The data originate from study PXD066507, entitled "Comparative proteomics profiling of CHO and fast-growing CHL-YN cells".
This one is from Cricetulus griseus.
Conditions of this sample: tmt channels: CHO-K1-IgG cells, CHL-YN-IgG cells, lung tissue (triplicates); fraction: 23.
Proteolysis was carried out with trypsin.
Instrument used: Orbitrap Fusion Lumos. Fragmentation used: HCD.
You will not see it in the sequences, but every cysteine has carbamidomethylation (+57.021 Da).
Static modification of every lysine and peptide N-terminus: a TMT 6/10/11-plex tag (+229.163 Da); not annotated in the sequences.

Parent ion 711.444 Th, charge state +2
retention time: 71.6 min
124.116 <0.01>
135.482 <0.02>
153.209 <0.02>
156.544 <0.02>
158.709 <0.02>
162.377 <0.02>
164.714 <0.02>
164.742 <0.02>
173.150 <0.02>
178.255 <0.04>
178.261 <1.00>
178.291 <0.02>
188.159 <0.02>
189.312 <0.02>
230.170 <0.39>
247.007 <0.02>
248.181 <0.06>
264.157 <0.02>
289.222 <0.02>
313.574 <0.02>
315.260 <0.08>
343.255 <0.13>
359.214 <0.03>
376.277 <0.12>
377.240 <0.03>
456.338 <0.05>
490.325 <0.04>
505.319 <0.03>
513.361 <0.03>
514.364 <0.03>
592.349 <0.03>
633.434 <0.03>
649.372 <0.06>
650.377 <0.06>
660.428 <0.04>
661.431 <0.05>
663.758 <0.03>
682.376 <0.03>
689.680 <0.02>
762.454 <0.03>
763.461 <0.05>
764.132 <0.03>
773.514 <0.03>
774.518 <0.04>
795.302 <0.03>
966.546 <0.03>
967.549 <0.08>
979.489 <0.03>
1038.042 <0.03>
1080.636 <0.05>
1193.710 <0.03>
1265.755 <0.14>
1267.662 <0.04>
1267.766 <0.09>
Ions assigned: y1 (376.277); y2 (505.319); y3 (592.349); y4 (649.372); y5 (762.454); y7 (966.546); b1 (343.255); b2 (456.338); b3 (513.361); b4 (660.428); b5 (773.514); a1 (315.260); cleaved tag (230.170)
Assignment: LLGFLGSEK
Estimated confidence: 99%
Mods: only the fixed ones; Chemical formula: C61[13C]8H114N12[15N]2O17; Matched intensity: 31%; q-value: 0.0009; Neutral mass: 1420.873 Da